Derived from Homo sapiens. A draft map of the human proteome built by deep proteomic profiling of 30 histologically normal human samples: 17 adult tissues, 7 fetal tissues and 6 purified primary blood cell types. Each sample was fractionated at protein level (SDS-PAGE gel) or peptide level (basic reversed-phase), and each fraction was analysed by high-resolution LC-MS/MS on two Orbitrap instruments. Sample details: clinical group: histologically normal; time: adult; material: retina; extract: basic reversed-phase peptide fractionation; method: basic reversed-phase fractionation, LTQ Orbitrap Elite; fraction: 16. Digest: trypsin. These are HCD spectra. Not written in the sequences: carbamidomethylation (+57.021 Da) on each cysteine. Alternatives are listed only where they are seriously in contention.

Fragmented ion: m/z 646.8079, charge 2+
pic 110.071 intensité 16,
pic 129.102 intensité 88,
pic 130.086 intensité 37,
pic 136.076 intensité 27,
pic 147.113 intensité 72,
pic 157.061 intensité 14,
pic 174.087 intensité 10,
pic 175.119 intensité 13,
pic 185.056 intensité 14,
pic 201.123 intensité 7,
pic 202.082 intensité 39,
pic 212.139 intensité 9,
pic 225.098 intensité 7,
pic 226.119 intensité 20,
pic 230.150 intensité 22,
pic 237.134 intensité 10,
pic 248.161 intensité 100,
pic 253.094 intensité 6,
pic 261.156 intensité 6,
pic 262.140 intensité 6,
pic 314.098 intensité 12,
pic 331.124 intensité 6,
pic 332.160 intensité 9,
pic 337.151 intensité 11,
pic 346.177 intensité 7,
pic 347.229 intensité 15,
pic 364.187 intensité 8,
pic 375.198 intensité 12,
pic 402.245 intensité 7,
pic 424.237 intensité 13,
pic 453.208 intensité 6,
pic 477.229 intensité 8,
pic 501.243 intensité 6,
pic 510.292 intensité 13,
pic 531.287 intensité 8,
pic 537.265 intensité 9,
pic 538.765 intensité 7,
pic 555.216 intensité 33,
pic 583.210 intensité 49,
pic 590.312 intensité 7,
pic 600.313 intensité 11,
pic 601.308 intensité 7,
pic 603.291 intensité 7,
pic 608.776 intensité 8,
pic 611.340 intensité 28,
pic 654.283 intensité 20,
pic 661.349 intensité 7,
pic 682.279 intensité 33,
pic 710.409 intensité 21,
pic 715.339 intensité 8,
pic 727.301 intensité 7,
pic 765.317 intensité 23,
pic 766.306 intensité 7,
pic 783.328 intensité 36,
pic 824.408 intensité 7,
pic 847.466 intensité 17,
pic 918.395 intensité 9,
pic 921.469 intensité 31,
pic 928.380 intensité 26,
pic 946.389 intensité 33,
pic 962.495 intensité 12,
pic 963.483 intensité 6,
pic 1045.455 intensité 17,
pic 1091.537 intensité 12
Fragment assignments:
| m/z | ion |
|---|---|
| 147.113 | y1 +K |
| 248.161 | y2 +T |
| 347.229 | y3 +V |
| 510.292 | y4 +Y |
| 611.340 | y5 +T |
| 710.409 | y6 +V |
| 847.466 | y7 +H |
| 424.237 | y7²⁺ |
| 962.495 | y8 +D |
| 1091.537 | y9 +E |
| 603.291 | y10²⁺ +N |
| 202.082 | b2 +SN |
| 331.124 | b3 +E |
| 583.210 | b5 +DH |
| 682.279 | b6 +V |
| 783.328 | b7 +T |
| 946.389 | b8 +Y |
| 1045.455 | b9 +V |
| 129.102 | y1-H2O |
| 130.086 | y1-NH3 |
| 230.150 | y2-H2O |
| 537.265 | y9-H2O²⁺ |
| 185.056 | b2-NH3 |
| 314.098 | b3-NH3 |
| 765.317 | b7-H2O |
| 766.306 | b7-NH3 |
| 928.380 | b8-H2O |
| 174.087 | a2 |
| 555.216 | a5 |
| 654.283 | a6 |
| 918.395 | a8 |
| 201.123 | int VT |
| 225.098 | int DH-CO |
| 237.134 | int HV |
| 253.094 | int DH |
| 346.177 | int VTY-H2O |
| 364.187 | int VTY |
| 453.208 | int DHVT |
| 501.243 | int HVTY |
| 110.071 | imm H |
| 136.076 | imm Y |
Possible sequences: {"SNEDHVTYVTK": "confident"}
Chemical formula: C55H85N15O21 | Calculated mass: 1291.6044 Da | Precursor error: -2.5 ppm | Matched intensity: 80% | Protein's organism: Homo sapiens | Measured neutral mass: 1291.601 Da